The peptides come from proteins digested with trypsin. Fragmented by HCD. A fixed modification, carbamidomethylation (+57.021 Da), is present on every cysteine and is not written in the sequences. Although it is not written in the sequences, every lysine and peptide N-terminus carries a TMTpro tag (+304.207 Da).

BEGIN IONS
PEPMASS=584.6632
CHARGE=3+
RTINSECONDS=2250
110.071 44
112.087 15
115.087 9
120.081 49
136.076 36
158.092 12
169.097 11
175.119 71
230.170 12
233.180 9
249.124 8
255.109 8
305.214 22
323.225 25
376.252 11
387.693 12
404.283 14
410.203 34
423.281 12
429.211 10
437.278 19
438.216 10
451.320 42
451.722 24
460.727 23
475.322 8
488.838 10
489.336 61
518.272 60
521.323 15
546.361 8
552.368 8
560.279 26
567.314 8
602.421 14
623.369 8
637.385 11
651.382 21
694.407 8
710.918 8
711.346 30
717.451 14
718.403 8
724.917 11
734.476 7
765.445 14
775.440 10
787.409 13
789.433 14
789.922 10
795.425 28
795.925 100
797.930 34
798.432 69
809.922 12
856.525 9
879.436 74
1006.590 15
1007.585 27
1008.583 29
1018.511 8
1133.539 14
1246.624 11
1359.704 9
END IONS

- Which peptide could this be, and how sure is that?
  ALIDRPAPYFER
Estimated probability: 0.99

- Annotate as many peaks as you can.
  imm(R-NH3): 112.087
imm(F): 120.081
imm(Y): 136.076
y1-NH3: 158.092
internal PA: 169.097
y1: 175.119
cleaved tag: 305.214
b1: 376.252
internal PAPY: 429.211
b5^2: 437.278
b2: 489.336
y8^2: 518.272
b7^2: 521.323
b3: 602.421
b9^2: 651.382
y5: 711.346
b4: 717.451
b10^2: 724.917
b11^2: 789.433
b5-NH3: 856.525
y7: 879.436
y8-NH3: 1018.511
y9-NH3: 1133.539
y10-NH3: 1246.624
y11-NH3: 1359.704

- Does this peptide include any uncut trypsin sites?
  Missed sites: 0.

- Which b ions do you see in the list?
  b1, b2, b3, b4, b5, b7, b9, b10 and b11.

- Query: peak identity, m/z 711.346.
  The peak at m/z 711.346 comes from y5, that is, the last 5 residues (PYFER), charge 1+.